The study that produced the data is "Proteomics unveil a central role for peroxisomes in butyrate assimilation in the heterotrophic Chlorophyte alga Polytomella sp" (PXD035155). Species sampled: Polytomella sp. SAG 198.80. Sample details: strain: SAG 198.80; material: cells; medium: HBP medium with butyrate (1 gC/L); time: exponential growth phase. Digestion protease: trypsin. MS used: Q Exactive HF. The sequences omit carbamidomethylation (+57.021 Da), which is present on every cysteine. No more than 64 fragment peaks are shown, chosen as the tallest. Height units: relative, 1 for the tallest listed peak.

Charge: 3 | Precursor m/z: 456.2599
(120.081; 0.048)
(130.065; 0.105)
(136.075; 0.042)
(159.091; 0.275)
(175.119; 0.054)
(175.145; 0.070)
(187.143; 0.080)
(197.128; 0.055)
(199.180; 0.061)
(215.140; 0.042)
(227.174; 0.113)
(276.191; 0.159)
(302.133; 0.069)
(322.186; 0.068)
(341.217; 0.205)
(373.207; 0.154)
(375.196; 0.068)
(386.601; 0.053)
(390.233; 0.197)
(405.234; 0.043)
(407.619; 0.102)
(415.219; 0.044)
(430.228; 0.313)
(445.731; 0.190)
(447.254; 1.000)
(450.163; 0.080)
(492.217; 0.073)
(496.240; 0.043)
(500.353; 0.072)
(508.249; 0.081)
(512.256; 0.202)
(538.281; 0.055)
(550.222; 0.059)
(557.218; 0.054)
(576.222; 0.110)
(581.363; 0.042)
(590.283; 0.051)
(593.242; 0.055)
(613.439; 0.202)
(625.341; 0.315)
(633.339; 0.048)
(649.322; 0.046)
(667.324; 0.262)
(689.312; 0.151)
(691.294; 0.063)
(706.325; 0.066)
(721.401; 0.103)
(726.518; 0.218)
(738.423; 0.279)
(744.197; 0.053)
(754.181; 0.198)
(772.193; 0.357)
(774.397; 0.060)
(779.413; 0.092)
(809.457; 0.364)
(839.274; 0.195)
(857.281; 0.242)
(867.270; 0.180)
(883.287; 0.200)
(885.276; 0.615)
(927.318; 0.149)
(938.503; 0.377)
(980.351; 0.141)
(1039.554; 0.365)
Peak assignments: y_1 at 175.119; y_3 at 375.196; y_4 at 512.256; y_5 at 625.341; y_6 at 738.423; y_7 at 809.457; y_7^2+ at 405.234; y_8 at 938.503; y_9 at 1039.554; b_2 at 215.140; y_6-17 at 721.401; b_2-18 at 197.128; a_2 at 187.143; internal TEA at 302.133; internal LHA at 322.186; internal LTEA at 415.219
Suggested sequence: LTLTEALLHAER
Chance of being right: 99%
Mods: none; Chemical formula: C60H103N17O19; Calculated mass: 1365.7616 Da; Error: -2.7 ppm; Bonds covered: 9 of 11; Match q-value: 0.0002; Stretches of unproven order: L1-T2, A10-E11